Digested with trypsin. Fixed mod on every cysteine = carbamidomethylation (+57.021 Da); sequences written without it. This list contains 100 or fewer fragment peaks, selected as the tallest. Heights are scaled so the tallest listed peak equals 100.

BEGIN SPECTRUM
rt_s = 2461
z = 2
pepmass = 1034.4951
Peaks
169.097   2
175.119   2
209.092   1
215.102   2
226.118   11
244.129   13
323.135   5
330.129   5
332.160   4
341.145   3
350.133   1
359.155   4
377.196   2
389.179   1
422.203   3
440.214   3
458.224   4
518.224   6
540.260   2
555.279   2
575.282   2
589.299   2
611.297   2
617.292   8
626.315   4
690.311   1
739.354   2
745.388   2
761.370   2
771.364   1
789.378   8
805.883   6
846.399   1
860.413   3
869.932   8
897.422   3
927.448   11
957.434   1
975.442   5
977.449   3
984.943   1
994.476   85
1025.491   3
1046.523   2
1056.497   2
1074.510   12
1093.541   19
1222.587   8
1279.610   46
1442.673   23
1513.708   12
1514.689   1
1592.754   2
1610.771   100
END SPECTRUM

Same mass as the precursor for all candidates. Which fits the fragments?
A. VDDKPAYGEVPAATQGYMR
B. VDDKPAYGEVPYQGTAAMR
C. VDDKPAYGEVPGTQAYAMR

Answer: C

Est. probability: 0.99
Assigned peaks:
- 175.119: y(1)
- 377.196: y(3)
- 540.260: y(4)
- 611.297: y(5)
- 739.354: y(6)
- 897.422: y(8)
- 994.476: y(9)
- 1093.541: y(10)
- 1222.587: y(11)
- 1279.610: y(12)
- 1442.673: y(13)
- 1513.708: y(14)
- 1610.771: y(15)
- 805.883: y(15) 2+
- 869.932: y(16) 2+
- 927.448: y(17) 2+
- 215.102: b(2)
- 330.129: b(3)
- 458.224: b(4)
- 555.279: b(5)
- 626.315: b(6)
- 789.378: b(7)
- 846.399: b(8)
- 975.442: b(9)
- 1074.510: b(10)
- 977.449: y(9)-NH3
- 1592.754: y(15)-H2O
- 440.214: b(4)-H2O
- 771.364: b(7)-H2O
- 957.434: b(9)-H2O
- 1056.497: b(10)-H2O
- 1025.491: prec-H2O 2+
- 169.097: int. PA
- 244.129: int. DK
- 332.160: int. PAY
- 350.133: int. YGE
- 359.155: int. DDK
- 389.179: int. PAYG
- 518.224: int. PAYGE
- 617.292: int. PAYGEV